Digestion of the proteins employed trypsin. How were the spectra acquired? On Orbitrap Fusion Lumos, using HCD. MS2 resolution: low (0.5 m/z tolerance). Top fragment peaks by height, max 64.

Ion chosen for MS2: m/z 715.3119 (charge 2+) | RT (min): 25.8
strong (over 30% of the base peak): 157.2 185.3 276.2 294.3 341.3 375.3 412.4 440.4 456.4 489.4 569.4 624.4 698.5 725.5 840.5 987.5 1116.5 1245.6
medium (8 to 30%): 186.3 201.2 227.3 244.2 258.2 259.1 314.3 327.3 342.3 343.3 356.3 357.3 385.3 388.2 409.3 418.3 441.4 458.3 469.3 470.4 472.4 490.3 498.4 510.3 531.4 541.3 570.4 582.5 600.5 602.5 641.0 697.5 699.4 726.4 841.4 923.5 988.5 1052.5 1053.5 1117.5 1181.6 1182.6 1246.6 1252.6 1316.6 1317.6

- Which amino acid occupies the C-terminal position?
  K = lysine.

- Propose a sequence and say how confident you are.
  IAEEM[Oxidation]DTNTDFK, secure, 99%

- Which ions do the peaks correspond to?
  157.2 a2+ | 185.3 b2+ | 276.2 y2-H2O+ | 294.3 y2+ | 314.3 b3+ | 409.3 y3+ | 510.3 y4+ | 624.4 y5+ | 725.5 y6+ | 726.4 y6+ 13C | 840.5 y7+ | 841.4 y7+ 13C | 987.5 y8+ | 988.5 y8+ 13C | 1116.5 y9+ | 1117.5 y9+ 13C | 1245.6 y10+ | 1246.6 y10+ 13C | 1316.6 y11+ | 1317.6 y11+ 13C

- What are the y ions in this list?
  y2, y3, y4, y5, y6, y7, y8, y9, y10 and y11.

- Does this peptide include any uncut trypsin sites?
  Zero missed sites.

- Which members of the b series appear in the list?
  b2 and b3.